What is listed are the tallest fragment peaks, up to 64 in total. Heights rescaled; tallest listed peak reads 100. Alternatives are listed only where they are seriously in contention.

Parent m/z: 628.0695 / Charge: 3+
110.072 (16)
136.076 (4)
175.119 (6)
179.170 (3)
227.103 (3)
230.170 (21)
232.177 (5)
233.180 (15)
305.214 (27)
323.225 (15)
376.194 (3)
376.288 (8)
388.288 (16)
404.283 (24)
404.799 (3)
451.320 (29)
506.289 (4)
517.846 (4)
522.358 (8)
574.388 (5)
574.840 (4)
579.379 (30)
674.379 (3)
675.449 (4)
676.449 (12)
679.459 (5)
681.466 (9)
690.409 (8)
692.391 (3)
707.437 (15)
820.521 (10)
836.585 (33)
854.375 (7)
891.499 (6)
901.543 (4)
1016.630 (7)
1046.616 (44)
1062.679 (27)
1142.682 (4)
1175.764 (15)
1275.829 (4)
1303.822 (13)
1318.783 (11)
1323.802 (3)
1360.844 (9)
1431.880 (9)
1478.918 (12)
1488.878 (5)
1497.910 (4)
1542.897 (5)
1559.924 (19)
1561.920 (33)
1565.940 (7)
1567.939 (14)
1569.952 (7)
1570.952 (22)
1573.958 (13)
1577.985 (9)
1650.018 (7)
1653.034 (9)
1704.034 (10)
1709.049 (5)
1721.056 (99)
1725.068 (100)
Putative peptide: (+304.21)-VK(+304.21)PEIQGAK(+304.21)
Confidence: confident, 99%
PTMs: a TMTpro tag on the N-terminus, a TMTpro tag on K2 and a TMTpro tag on K9; Formula: C67[13C]21H151N15[15N]6O22; Precursor error: -0.1 ppm; Bond coverage: 7 of 8; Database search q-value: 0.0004; Neutral mass: 1881.187 Da
Fragment annotation:
| m/z | ion |
|---|---|
| 451.320 | y1 |
| 522.358 | y2 |
| 579.379 | y3 |
| 707.437 | y4 |
| 820.521 | y5 |
| 1046.616 | y7 |
| 1478.918 | y8 |
| 404.283 | b1 |
| 836.585 | b2 |
| 1062.679 | b4 |
| 1175.764 | b5 |
| 1303.822 | b6 |
| 1360.844 | b7 |
| 1431.880 | b8 |
| 690.409 | y4-NH3 |
| 376.288 | a1 |
| 1275.829 | a6 |
| 305.214 | cleaved tag |

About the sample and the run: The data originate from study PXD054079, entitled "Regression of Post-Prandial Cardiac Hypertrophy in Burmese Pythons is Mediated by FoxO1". The sample analysed here came from Python bivittatus. Sample conditions: material: heart ventricle tissue; mixed: pooled feeding timepoints (TMT multiplex). Peptides were generated by digestion with trypsin. Data were collected on Q Exactive HF-X. These are deconvoluted peaks, so an ion of higher charge, the precursor included, can appear at its 1+ m/z.